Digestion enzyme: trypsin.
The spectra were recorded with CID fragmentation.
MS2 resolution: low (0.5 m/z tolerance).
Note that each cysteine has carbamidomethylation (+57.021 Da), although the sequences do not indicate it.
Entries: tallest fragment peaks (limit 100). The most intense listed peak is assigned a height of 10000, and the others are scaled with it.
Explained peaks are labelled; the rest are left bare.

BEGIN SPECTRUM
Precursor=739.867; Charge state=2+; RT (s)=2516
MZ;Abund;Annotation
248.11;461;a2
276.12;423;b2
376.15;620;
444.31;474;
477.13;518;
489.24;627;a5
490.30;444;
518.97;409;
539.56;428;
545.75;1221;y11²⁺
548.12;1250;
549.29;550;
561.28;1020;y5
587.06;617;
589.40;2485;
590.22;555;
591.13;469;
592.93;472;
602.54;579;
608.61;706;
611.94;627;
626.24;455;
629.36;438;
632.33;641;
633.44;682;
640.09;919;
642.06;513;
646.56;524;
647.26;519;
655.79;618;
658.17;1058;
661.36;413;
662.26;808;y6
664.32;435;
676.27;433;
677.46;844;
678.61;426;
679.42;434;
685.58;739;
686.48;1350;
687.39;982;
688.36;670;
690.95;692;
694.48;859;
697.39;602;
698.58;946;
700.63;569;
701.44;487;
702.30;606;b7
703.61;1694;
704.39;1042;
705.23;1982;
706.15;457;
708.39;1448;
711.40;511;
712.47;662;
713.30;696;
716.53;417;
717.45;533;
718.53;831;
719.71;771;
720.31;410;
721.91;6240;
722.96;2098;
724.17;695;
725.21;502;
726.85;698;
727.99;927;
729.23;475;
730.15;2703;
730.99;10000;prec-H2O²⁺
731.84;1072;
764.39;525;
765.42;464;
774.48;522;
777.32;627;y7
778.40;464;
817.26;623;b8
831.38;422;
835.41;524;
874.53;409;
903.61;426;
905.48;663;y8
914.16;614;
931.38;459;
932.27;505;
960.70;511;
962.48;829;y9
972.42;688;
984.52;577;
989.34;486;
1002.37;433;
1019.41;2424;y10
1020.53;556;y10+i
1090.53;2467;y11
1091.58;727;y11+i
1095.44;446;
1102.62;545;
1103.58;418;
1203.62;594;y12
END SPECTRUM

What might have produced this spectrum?
- QFIAGGQDTSELGR, probability 99%

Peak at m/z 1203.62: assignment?
Assignment for m/z 1203.62: y12, i.e. the last 12 residues (IAGGQDTSELGR), charge 1+.

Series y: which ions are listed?
y5, y6, y7, y8, y9, y10, y11 and y12.

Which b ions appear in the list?
b2, b7 and b8.

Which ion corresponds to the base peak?
m/z: 730.99 | Ion: prec-H2O²⁺ | Description: the whole peptide after loss of water